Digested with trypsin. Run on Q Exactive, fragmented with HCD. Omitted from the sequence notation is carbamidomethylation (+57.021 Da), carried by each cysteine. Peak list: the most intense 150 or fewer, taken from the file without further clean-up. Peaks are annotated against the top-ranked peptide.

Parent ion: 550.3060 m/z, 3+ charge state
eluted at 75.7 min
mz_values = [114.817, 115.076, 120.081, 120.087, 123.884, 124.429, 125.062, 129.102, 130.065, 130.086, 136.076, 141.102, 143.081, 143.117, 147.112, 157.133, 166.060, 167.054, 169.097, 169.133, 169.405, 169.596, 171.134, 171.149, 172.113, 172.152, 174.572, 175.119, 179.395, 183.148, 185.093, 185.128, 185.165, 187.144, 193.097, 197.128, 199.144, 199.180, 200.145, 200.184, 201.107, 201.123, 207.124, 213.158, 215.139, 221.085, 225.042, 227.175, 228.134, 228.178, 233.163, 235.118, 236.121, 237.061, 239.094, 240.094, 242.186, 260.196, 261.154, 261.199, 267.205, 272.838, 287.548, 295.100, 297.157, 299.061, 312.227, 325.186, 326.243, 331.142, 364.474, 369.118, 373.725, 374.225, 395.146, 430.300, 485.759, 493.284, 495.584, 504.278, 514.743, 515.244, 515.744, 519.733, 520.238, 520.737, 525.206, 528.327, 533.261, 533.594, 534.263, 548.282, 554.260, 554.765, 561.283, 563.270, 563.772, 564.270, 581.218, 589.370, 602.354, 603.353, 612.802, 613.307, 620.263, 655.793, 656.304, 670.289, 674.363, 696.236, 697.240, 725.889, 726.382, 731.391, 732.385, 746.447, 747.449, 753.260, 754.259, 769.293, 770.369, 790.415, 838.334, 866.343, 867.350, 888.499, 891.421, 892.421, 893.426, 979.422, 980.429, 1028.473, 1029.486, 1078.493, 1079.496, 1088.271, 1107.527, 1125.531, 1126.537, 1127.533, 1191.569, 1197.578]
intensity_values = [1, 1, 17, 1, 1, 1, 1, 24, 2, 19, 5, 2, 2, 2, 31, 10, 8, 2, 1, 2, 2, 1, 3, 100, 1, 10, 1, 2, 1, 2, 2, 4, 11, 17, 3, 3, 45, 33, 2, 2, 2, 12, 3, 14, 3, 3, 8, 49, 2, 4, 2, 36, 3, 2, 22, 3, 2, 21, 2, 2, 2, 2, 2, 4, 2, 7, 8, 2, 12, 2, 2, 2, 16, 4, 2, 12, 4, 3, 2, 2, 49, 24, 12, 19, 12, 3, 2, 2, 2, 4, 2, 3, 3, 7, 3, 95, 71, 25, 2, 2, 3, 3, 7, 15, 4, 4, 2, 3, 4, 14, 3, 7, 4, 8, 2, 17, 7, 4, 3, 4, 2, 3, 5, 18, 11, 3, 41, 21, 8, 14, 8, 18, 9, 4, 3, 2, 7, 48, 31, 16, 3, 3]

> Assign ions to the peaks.
147.112 y1, 260.196 y2, 187.144 y3 2+, 430.300 y4, 602.354 y6, 731.391 y7, 891.421 y8, 1028.473 y9, 514.743 y9 2+, 1125.531 y10, 563.270 y10 2+, 612.802 y11 2+, 725.889 y13 2+, 199.144 b2, 312.227 b3, 129.102 y1-H2O, 130.086 y1-NH3, 242.186 y2-H2O, 1107.527 y10-H2O, 554.260 y10-H2O 2+, 171.149 a2, 169.133 VP-CO internal, 185.165 VL-CO internal, 197.128 VP internal, 199.180 LL-CO internal, 207.124 PH-CO internal, 213.158 VL internal, 227.175 LL internal, 235.118 PH internal, 326.243 VLL internal, 395.146 PHC internal, 696.236 PHCEGD internal, 172.152 a2 M+1, 200.145 b2 M+1, 200.184 LL-CO internal M+1, 228.178 LL internal M+1, 236.121 PH internal M+1, 261.199 y2 M+1, 515.244 y9 2+ M+1, 515.744 y9 2+ M+2, 563.772 y10 2+ M+1, 564.270 y10 2+ M+2, 603.353 y6 M+1, 697.240 PHCEGD internal M+1, 892.421 y8 M+1, 893.426 y8 M+2, 1126.537 y10 M+1, 1127.533 y10 M+2

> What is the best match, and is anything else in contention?
1) VVLLVPHCEGDGILK 0.99

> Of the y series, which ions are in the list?
y1, y2, y3, y4, y6, y7, y8, y9, y10, y11 and y13.

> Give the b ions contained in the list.
b2 and b3.